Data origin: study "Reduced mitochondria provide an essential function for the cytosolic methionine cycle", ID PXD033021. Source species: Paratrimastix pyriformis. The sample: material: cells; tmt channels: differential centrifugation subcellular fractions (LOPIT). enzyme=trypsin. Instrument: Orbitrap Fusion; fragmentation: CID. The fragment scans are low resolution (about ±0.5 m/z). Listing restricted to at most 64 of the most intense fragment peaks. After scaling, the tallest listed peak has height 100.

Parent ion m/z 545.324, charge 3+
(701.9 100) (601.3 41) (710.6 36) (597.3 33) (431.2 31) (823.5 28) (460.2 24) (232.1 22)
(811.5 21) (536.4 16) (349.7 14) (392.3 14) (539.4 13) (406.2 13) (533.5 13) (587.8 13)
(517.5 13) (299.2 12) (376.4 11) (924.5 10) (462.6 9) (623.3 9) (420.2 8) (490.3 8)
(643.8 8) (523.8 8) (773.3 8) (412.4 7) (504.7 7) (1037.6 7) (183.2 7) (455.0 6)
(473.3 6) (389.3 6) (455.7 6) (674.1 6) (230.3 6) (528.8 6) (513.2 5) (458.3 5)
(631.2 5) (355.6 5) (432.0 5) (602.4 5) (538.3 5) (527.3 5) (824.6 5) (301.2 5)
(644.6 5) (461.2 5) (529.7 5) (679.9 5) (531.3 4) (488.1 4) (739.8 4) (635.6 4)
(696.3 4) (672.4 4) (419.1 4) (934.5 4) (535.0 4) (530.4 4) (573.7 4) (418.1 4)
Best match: [TMT6plex]-ENQPIIIHALTR
Certainty: almost certain
Elemental formula: C70[13C]4H125N20[15N]O20 | Intensity explained: 47% | From protein: Alanyl-tRNA editing protein Aarsd1 (PAPYR_916, A0ABQ8UTY7) | Residues: 171-182 | Species: Paratrimastix pyriformis | Observed mass: 1632.950 Da
Fragment ions:
m/z 389.3: y3
m/z 460.2: y4
m/z 597.3: y5
m/z 299.2: y5^2+
m/z 710.6: y6
m/z 355.6: y6^2+
m/z 823.5: y7
m/z 412.4: y7^2+
m/z 517.5: y9^2+
m/z 473.3: b2
m/z 601.3: b3
m/z 349.7: b4^2+
m/z 811.5: b5
m/z 406.2: b5^2+
m/z 924.5: b6
m/z 462.6: b6^2+
m/z 1037.6: b7
m/z 587.8: b8^2+
m/z 623.3: b9^2+
m/z 679.9: b10^2+
m/z 539.4: prec-H2O^3+
m/z 461.2: y4 isotope
m/z 602.4: b3 isotope
m/z 824.6: y7 isotope